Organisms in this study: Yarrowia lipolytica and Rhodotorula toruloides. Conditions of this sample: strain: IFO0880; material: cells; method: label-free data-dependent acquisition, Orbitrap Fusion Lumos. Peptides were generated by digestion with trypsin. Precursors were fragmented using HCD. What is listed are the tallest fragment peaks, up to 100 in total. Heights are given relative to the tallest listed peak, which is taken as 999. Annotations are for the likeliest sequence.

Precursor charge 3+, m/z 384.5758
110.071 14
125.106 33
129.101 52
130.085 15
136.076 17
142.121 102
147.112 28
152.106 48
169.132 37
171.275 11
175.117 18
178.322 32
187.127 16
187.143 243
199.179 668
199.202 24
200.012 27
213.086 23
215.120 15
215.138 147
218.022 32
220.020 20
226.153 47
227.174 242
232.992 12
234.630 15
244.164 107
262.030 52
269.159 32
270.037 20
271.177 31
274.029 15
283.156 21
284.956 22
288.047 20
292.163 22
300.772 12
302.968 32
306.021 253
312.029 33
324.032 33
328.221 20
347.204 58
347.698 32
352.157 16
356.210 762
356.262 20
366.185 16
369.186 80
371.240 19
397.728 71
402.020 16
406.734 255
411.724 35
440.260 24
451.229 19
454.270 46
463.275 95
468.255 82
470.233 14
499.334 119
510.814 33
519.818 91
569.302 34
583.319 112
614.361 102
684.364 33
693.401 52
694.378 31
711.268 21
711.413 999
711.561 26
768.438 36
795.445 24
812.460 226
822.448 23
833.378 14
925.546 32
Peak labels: y1 (147.112) | y2 (244.164) | y4 (499.334) | y5 (614.361) | y6 (711.413) | y6++ (356.210) | y7 (812.460) | y7++ (406.734) | y8 (925.546) | y8++ (463.275) | y9++ (519.818) | b2 (227.174) | y1-H2O (129.101) | y1-NH3 (130.085) | y2-H2O (226.153) | y6-H2O (693.401) | y6-H2O++ (347.204) | y6-NH3++ (347.698) | y7-H2O++ (397.728) | y8-H2O++ (454.270) | y9-H2O++ (510.814) | a2 (199.179) | int(LT-CO) (187.143) | int(PD) (213.086) | int(LT) (215.138) | int(LLT) (328.221) | int(PDR) (369.186) | int(PDRV) (468.255) | int(TPDR) (470.233)
Peptide: LLLTPDRVPK (confidence 99%)
Chemical formula: C53H94N14O14
Calculated monoisotopic mass: 1150.7074 Da
Matched intensity: 75%
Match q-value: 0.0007
Precursor neutral mass: 1150.706 Da